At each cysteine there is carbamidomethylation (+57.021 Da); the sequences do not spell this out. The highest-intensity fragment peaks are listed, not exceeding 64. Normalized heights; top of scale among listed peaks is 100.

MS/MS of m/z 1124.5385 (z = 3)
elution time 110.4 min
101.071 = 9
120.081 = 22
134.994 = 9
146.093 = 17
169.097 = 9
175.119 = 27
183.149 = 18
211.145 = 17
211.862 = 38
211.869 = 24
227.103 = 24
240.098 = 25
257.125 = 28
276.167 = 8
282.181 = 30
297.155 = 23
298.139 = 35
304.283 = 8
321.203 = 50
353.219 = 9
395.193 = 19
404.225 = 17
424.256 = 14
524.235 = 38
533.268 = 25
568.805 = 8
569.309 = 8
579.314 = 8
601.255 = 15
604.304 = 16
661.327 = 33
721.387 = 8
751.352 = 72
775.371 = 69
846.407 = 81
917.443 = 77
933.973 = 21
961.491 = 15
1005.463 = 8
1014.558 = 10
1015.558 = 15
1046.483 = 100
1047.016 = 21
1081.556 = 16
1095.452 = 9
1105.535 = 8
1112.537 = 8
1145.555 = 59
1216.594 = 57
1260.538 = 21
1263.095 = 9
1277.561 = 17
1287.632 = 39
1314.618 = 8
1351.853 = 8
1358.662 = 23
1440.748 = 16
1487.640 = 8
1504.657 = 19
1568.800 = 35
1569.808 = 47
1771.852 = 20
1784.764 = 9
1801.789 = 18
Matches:
1) PSSRGGCSIKM[+15.9949]EAEPAEPLAAAVEAANGAEQTR (90%)
Modifications: oxidation on M11
Formula: C137H227N43O52S2
Mass error: +1.6 ppm
Matched intensity: 59%
From protein: Smoothelin (SMTN, P53814)
Neutral mass: 3370.594 Da
Labelled peaks: 175.119 y(1) | 276.167 y(2) | 404.225 y(3) | 533.268 y(4) | 604.304 y(5) | 661.327 y(6) | 775.371 y(7) | 846.407 y(8) | 917.443 y(9) | 1046.483 y(10) | 1145.555 y(11) | 1216.594 y(12) | 1287.632 y(13) | 1358.662 y(14) | 1568.800 y(16) | 169.097 int. PA | 183.149 int. PL-CO | 211.145 int. PL | 227.103 int. EP | 257.125 int. AAN | 282.181 int. PLA | 298.139 int. AEP | 353.219 int. PLAA | 395.193 int. PAEP | 424.256 int. PLAAA | 579.314 int. PAEPLA | 101.071 immonium Q | 1569.808 y(16) 13C

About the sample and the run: Material from Homo sapiens was analysed. Recorded for this sample: strain: U2OS; material: cells; method: Q Exactive HF. Fragmentation method: HCD.